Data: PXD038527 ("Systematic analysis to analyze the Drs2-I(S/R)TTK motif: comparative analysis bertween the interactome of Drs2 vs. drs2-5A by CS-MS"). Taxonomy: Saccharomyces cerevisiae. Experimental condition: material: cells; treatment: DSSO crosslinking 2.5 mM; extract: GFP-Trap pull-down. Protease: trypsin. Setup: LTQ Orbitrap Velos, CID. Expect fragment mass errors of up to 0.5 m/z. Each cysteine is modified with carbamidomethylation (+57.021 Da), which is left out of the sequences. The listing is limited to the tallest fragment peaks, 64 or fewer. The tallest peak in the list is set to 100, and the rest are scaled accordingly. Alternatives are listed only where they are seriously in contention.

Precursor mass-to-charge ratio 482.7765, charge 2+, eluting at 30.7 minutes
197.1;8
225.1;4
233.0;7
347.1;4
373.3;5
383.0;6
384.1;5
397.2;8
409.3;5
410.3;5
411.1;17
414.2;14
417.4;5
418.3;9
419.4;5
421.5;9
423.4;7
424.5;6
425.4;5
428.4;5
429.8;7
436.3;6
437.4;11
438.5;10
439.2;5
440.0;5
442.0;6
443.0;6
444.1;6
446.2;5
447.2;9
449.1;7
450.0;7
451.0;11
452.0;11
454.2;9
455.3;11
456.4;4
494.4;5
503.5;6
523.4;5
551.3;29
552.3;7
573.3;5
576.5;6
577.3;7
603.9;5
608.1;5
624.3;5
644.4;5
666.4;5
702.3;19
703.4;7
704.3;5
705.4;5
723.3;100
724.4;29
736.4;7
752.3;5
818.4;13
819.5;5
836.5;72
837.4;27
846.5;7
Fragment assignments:
- y3 +YSK, 397.2
- y5 +NI, 624.3
- y6 +V, 723.3
- y7 +L, 836.5
- b4, 455.3
- b7 +IYS, 818.4
- y6-18, 705.4
- b2-17, 225.1
- b5-17, 551.3
- b4+i, 456.4
- b5-17+i, 552.3
- y6+i, 724.4
- y7+i, 837.4
Top candidate: QLVNIYSK
Match probability: 0.99
Modifications: none; Formula: C44H73N11O13; Theoretical neutral mass: 963.5389 Da; Error: -0.5 ppm; Cleavages seen: 6 of 7; Residues the ladder does not order: Y6-S7